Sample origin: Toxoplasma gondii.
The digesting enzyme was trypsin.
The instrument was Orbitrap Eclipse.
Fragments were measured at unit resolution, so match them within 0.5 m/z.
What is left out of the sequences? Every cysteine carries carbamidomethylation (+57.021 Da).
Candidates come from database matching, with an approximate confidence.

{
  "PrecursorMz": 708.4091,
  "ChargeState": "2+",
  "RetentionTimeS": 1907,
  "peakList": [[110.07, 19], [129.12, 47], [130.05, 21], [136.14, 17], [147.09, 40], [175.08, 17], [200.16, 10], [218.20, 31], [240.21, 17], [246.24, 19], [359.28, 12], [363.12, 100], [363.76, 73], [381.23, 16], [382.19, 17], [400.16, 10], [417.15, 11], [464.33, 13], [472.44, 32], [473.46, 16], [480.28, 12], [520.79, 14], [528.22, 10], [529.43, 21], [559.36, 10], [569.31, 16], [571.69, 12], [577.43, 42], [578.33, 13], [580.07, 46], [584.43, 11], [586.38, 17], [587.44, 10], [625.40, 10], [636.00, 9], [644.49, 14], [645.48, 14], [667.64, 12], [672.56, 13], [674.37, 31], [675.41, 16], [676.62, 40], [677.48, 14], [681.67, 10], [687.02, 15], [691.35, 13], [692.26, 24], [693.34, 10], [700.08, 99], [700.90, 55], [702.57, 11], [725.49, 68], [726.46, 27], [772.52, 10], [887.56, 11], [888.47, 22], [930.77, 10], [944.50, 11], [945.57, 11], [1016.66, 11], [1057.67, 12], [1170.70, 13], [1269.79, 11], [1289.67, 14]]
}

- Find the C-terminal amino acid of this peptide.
  Lysine, i.e. K.

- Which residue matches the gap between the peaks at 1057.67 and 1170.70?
  The peaks are 113.03 apart, matching leucine or isoleucine (L/I) with residue mass 113.08.

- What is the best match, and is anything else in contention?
  KEKGDLSADLLVK 0.99

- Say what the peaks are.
  129.12 [y1-18]; 147.09 [y1]; 240.21 [b2-18]; 246.24 [y2]; 359.28 [y3]; 472.44 [y4]; 529.43 [b10(2+)]; 580.07 [y11(2+)]; 644.49 [y12(2+)]; 944.50 [b9]; 1057.67 [b10]; 1170.70 [b11]; 1269.79 [b12]

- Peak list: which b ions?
  b9, b10, b11 and b12.

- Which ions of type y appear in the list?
  y1, y2, y3, y4, y11 and y12.

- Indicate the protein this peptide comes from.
  Uncharacterized protein (TGME49_230340, S8GB40), residues 424 to 436.